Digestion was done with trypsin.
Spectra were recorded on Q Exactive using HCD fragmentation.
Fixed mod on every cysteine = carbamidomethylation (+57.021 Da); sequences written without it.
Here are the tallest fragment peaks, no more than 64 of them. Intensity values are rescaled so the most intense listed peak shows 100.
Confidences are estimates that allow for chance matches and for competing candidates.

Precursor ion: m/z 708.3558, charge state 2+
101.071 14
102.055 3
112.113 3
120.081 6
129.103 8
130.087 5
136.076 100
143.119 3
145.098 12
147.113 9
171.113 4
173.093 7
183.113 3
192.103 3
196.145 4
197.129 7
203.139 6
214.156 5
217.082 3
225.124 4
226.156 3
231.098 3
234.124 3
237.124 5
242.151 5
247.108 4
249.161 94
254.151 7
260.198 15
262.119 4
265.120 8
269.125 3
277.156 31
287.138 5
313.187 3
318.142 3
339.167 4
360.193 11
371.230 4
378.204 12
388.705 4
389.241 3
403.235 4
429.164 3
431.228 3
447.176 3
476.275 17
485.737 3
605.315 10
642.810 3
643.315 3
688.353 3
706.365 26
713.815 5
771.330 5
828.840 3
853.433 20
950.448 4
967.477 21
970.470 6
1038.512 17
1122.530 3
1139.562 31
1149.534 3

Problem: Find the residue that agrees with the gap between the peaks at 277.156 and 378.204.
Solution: Delta = 101.048; match: threonine (T) (residue mass 101.048).

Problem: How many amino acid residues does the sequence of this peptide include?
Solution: Number of residues: 12.

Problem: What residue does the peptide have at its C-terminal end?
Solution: Lysine (K)

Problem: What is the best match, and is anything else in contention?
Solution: LYTANFTESELK (prob. 99%)

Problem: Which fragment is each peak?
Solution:
ion	m/z
imm E	102.055
imm F	120.081
y(1)-H2O	129.103
y(1)-NH3	130.087
imm Y	136.076
TA-CO internal	145.098
y(1)	147.113
TA internal	173.093
ES internal	217.082
TE internal	231.098
NF-CO internal	234.124
YT-CO internal	237.124
YT-H2O internal	247.108
a(2)	249.161
y(2)	260.198
NF internal	262.119
YT internal	265.120
TAN-H2O internal	269.125
b(2)	277.156
TAN internal	287.138
b(3)-H2O	360.193
y(3)-H2O	371.230
b(3)	378.204
y(3)	389.241
b(4)-H2O	431.228
TESE internal	447.176
y(4)	476.275
y(5)	605.315
y(11)-H2O^2	642.810
y(11)-H2O^2 M+1	643.315
y(6)-H2O	688.353
y(6)	706.365
y(7)	853.433
y(8)-NH3	950.448
y(8)	967.477
y(9)	1038.512
y(10)-NH3	1122.530
y(10)	1139.562

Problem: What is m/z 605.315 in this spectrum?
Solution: m/z 605.315 corresponds to y(5), i.e. the last 5 residues (ESELK), charge 1+.

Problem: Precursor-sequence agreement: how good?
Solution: Against the calculated m/z of 708.3563, the error is -0.7 ppm.